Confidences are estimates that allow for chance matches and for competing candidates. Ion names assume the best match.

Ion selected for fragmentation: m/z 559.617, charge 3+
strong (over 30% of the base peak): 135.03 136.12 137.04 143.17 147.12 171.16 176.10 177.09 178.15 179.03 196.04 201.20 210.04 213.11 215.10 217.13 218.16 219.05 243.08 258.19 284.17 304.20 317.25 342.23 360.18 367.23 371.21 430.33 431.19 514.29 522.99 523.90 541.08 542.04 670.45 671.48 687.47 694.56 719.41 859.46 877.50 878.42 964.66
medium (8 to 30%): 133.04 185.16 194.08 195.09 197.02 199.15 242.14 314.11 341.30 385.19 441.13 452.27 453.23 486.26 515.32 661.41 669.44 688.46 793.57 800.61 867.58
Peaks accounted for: y1 +K = 147.12, y2 +A = 218.16, y3 +V = 317.25, y4 +L = 430.33, y6 +QE = 687.47, y7 +L = 800.61, b3 +FPD = 360.18, b6 +ATE = 661.41, y6-H2O = 669.44, b5-H2O = 514.29, a2 = 217.13, y6 M+1 = 688.46
Hits:
- FPDATETDLQELVAK 99%
PTMs: none
Chemical formula: C74H117N17O27
Bond coverage: 8 of 14
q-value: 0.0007
Observed mass: 1675.829 Da

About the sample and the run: The proteins underwent trypsin digestion. MS/MS fragmentation: HCD. Fragment m/z values are accurate only to about 0.5.